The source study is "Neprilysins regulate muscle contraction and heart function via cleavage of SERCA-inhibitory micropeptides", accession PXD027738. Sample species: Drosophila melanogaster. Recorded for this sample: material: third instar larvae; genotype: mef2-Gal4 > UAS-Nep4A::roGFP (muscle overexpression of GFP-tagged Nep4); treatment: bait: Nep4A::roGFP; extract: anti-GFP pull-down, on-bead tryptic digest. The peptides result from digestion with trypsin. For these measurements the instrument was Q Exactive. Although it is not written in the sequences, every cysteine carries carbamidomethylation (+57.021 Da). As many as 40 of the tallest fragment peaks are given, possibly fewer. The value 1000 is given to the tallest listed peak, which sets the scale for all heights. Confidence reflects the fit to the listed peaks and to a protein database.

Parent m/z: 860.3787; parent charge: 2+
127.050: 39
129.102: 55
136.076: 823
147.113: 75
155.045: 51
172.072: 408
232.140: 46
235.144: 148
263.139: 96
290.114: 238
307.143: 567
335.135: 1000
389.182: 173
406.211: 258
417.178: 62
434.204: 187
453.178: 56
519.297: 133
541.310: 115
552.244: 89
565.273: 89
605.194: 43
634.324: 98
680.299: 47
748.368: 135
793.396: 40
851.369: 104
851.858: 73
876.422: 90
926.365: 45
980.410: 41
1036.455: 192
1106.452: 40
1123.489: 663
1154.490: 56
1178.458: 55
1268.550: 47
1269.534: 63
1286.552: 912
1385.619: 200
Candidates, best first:
- GNYVYSCQNDLVCK, high, 99%
Calculated monoisotopic mass: 1718.7392 Da
Precursor error: +2.1 ppm
Backbone bonds with an ion: 12 of 13
Source protein: H/ACA ribonucleoprotein complex subunit 1 (Gar1, Q7KVQ0)
Location: 73-86
Species: Drosophila melanogaster
Measured neutral mass: 1718.743 Da
Termini: one end was not made by the enzyme
Marked peaks: 129.102 is y1-H2O | 136.076 is imm. Y | 147.113 is y1 | 155.045 is b2-NH3 | 172.072 is b2 | 235.144 is int YV-CO | 263.139 is int YV | 290.114 is y2-NH3 | 307.143 is y2 | 335.135 is b3 | 389.182 is y3-NH3 | 406.211 is y3 | 417.178 is b4-NH3 | 434.204 is b4 | 519.297 is y4 | 634.324 is y5 | 748.368 is y6 | 851.369 is p-H2O^2 | 851.858 is p-NH3^2 | 876.422 is y7 | 1036.455 is y8 | 1106.452 is y9-NH3 | 1123.489 is y9 | 1268.550 is y10-H2O | 1269.534 is y10-NH3 | 1286.552 is y10 | 1385.619 is y11